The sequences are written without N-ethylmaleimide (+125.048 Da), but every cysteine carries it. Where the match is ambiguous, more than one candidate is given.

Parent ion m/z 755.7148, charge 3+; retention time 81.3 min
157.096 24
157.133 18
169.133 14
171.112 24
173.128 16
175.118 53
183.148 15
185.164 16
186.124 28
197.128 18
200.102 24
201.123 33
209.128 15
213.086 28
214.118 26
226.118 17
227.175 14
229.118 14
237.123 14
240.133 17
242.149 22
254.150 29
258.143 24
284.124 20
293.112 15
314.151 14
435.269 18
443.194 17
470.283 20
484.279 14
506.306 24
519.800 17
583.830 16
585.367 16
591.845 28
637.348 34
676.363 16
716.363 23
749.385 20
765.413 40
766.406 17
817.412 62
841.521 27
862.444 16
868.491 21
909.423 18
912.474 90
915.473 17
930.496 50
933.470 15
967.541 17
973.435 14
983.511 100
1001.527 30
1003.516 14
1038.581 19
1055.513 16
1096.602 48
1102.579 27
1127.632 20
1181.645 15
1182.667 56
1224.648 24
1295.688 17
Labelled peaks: y5 = 716.36; y6 +T = 817.41; y7 +L = 930.50; y8 +A = 1001.53; y9 +T = 1102.58; b2 +GV = 157.10; b6 = 676.36; b8 +GE = 862.44; b9 +A = 933.47; y2-H2O = 258.14; y7-H2O = 912.47; y8-H2O = 983.51; b9-H2O = 915.47; internal LTC = 443.19
Proposed sequence: GVYEKVGEATETALTCLVEK (probable)
Chemical formula: C99H161N23O35S
Precursor mass error: -0.9 ppm
Cleavages seen: 9 of 19
Measured neutral mass: 2264.123 Da

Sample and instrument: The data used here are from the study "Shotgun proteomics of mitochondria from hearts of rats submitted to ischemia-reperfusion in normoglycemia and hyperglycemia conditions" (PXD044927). The analysed material came from Rattus norvegicus. Sample details: material: cardiac mitochondria; treatment: ex vivo ischemia-reperfusion; medium: hyperglycemic Krebs-Henseleit buffer. Cleavage enzyme: trypsin. The experiment used Q Exactive HF as its mass spectrometer.